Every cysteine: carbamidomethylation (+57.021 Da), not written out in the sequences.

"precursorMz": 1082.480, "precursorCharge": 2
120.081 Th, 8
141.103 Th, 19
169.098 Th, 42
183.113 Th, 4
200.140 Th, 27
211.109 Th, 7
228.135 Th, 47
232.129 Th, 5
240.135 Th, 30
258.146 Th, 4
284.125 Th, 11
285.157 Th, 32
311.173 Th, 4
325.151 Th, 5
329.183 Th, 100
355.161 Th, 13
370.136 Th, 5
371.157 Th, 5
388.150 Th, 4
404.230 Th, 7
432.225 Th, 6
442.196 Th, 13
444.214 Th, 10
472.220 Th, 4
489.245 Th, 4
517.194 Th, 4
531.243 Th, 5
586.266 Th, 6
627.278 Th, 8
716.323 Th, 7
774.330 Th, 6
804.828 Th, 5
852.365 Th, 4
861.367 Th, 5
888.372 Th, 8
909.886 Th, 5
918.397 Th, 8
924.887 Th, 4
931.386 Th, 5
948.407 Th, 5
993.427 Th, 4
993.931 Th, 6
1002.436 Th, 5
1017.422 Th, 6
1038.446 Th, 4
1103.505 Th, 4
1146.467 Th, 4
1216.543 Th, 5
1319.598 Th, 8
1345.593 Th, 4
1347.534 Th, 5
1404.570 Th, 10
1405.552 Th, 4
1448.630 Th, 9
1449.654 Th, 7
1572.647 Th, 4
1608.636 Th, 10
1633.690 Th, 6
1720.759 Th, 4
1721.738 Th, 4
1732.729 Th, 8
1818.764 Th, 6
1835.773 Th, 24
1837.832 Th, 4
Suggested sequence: NLGFGGGSEENKEEGGASDPAAA
Reliability: 99%
Calculated monoisotopic mass: 2162.9352 Da; Bond coverage: 13 of 22; Source protein: Complexin-4 (CPLX4, Q7Z7G2); Protein's organism: Homo sapiens; Measured neutral mass: 2162.945 Da; Stretches of unproven order: N1-L2, G6-E9, N11-E13, G15-A17
Assignments:
232.129 → y3
329.183 → y4
444.214 → y5
531.243 → y6
716.323 → y9
1216.543 → y13
1345.593 → y14
1732.729 → y19
228.135 → b2
285.157 → b3
432.225 → b4
489.245 → b5
948.407 → b10
1319.598 → b13
1448.630 → b14
1720.759 → b18
1835.773 → b19
918.397 → b19(2+)
1002.436 → b21(2+)
311.173 → y4-18
211.109 → b2-17
472.220 → b5-17
586.266 → b7-17
931.386 → b10-17
852.365 → b18-17(2+)
1818.764 → b19-17
909.886 → b19-17(2+)
993.427 → b21-18(2+)
993.931 → b21-17(2+)
200.140 → a2
404.230 → a4
141.103 → int PA-28
169.098 → int PA
240.135 → int PAA
258.146 → int KE
284.125 → int DPA
355.161 → int DPAA
371.157 → int ASDP
120.081 → imm F

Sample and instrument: The sample was sourced from Homo sapiens. Fragmented by HCD.